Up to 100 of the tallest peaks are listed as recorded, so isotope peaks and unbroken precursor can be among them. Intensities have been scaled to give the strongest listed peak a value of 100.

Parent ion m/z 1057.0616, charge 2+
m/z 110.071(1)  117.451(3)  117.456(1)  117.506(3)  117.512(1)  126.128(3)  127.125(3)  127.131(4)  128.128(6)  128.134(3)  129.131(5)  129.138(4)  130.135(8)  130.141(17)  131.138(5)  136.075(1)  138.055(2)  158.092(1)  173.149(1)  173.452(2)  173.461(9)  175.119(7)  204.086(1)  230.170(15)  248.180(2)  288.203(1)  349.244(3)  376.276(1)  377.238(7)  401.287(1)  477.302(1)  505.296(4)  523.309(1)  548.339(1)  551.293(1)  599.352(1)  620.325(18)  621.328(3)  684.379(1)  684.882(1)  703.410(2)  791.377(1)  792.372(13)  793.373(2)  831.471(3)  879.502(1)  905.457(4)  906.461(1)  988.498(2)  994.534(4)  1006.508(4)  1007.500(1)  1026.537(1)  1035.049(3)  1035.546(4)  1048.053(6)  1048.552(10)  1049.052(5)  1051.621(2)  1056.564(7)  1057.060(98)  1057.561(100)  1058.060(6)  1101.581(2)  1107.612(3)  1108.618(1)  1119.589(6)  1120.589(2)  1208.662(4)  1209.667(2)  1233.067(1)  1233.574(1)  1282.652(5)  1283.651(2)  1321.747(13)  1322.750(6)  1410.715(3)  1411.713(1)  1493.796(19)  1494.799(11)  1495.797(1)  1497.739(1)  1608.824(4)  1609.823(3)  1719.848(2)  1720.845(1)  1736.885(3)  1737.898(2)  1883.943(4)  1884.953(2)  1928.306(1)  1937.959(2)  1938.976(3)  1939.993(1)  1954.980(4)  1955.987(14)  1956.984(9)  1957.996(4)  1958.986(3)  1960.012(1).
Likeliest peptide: (tmt)-FQDGDLTLYQSNTILR
Est. probability: 99%
Modifications: a TMT 6/10/11-plex tag on the N-terminus; Precursor error: +1.5 ppm; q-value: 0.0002; From protein: Glutathione S-transferase P (GSTP1, P09211); Residues: 56-71; Measured neutral mass: 2112.109 Da; Order not shown by the fragments: G4-D5, N12-T13
Peak labels:
  126.128 reporter ion
  127.125 reporter ion
  127.131 reporter ion
  128.128 reporter ion
  128.134 reporter ion
  129.131 reporter ion
  129.138 reporter ion
  130.135 reporter ion
  130.141 reporter ion
  131.138 reporter ion
  136.075 Y immonium
  158.092 y1-NH3
  175.119 y1
  230.170 tag ion
  288.203 y2
  349.244 a1
  377.238 b1
  401.287 y3
  477.302 a2
  505.296 b2
  599.352 y5-NH3
  620.325 b3
  621.328 b3 iso1
  703.410 y6
  792.372 b5
  793.373 b5 iso1
  831.471 y7
  905.457 b6
  906.461 b6 iso1
  988.498 b7-H2O
  994.534 y8
  1006.508 b7
  1048.053 parent-H2O++
  1048.552 parent-NH3++
  1049.052 parent-NH3++ iso1
  1057.060 parent++
  1057.561 parent++ iso1
  1058.060 parent++ iso2
  1101.581 b8-H2O
  1107.612 y9
  1108.618 y9 iso1
  1119.589 b8
  1120.589 b8 iso1
  1208.662 y10
  1209.667 y10 iso1
  1282.652 b9
  1283.651 b9 iso1
  1321.747 y11
  1322.750 y11 iso1
  1410.715 b10
  1411.713 b10 iso1
  1493.796 y13
  1494.799 y13 iso1
  1495.797 y13 iso2
  1497.739 b11
  1608.824 y14
  1609.823 y14 iso1
  1719.848 y15-NH3
  1720.845 y15-NH3 iso1
  1736.885 y15
  1737.898 y15 iso1

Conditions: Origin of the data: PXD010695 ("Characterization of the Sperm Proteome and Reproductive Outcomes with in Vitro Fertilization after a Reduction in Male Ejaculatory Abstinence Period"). The sample analysed here came from Homo sapiens. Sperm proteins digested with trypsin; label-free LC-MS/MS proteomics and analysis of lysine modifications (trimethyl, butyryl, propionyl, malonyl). Recorded for this sample: material: sperm from semen; clinical group: normal. Digestion was done with trypsin. The peptide ions were fragmented by HCD; the mass spectrometer was Orbitrap Fusion.